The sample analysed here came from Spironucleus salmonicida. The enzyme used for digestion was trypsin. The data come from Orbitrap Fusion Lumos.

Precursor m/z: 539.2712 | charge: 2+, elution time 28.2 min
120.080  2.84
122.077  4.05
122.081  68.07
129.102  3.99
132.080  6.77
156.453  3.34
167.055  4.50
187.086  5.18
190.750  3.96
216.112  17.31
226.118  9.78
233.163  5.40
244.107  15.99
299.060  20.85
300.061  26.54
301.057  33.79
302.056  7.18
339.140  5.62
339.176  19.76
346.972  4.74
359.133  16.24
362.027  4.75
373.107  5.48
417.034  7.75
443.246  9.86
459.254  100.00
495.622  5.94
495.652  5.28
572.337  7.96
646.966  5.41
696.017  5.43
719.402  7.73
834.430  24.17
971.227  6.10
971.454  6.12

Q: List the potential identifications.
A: GWDFIPQSK [firm]

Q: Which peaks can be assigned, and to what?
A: 120.080: imm. F; 129.102: y1-H2O; 216.112: a2; 244.107: b2; 359.133: b3; 459.254: y4; 572.337: y5; 719.402: y6; 834.430: y7

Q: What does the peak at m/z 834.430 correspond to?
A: Peak m/z 834.430 -> y7: the last 7 residues (DFIPQSK), charge 1+.

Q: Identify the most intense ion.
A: The m/z 459.254 peak is y4, meaning the last 4 residues (PQSK), charge 1+.

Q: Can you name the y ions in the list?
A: y4, y5, y6 and y7.

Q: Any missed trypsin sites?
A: It has none.